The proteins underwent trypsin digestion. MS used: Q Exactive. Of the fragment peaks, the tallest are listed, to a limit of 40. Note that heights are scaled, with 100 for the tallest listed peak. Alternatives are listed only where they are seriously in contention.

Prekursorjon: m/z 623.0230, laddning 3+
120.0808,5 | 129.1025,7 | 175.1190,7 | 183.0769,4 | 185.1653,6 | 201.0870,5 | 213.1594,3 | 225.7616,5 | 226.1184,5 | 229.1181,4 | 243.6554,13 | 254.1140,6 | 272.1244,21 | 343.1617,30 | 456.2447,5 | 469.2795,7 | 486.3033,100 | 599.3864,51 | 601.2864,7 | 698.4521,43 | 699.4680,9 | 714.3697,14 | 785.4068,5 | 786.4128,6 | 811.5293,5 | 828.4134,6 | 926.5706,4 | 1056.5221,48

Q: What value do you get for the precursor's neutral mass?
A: Using (m/z − 1.00728) × 3, the mass is 1866.047 Da.

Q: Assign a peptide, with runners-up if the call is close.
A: [+42.0106]-ASAALKDELDIVIPTIR
Reliability: almost certain, 99%

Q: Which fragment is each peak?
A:
175.1190 y1
183.0769 b2-H2O
185.1653 IV-CO internal
201.0870 b2
213.1594 IV internal
229.1181 LD internal
243.6554 y4(2+)
254.1140 b3-H2O
272.1244 b3
343.1617 b4
456.2447 b5
469.2795 y4-NH3
486.3033 y4
599.3864 y5
698.4521 y6
828.4134 b8
926.5706 y8
1056.5221 b10